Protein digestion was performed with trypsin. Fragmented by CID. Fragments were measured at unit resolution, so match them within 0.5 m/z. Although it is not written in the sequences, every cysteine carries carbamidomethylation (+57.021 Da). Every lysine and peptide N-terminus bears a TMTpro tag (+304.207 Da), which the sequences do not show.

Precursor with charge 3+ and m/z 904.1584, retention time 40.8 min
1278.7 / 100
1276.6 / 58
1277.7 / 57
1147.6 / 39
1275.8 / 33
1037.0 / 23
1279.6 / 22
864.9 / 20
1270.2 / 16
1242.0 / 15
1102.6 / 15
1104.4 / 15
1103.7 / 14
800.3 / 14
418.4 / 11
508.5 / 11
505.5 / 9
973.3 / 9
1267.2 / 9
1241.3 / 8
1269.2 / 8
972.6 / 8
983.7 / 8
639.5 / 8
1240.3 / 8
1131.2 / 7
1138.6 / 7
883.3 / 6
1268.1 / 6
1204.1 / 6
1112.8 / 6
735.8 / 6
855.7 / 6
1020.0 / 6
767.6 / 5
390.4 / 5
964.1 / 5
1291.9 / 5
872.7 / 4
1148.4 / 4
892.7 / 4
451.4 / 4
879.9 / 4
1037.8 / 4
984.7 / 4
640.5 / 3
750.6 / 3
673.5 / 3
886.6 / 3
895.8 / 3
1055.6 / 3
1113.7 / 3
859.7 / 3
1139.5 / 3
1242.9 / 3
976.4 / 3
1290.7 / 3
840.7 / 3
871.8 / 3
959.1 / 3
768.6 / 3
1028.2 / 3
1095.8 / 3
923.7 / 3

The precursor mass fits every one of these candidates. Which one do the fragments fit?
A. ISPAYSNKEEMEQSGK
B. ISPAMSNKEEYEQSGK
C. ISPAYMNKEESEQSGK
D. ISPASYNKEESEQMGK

Answer: D
Matched b and y ions per candidate: 15 for A, 7 for B, 9 for C and 20 for D.

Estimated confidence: very high, 99%
Marked peaks: 1037.0 -> b13^2, 864.9 -> b10^2, 800.3 -> b9^2, 418.4 -> b1, 508.5 -> y2, 505.5 -> b2, 972.6 -> b12^2, 983.7 -> y6, 639.5 -> y3, 1112.8 -> y7, 767.6 -> y4, 390.4 -> a1, 451.4 -> y1, 1037.8 -> b7, 984.7 -> y6+i, 640.5 -> y3+i, 673.5 -> b4, 1113.7 -> y7+i, 768.6 -> y4+i, 923.7 -> b6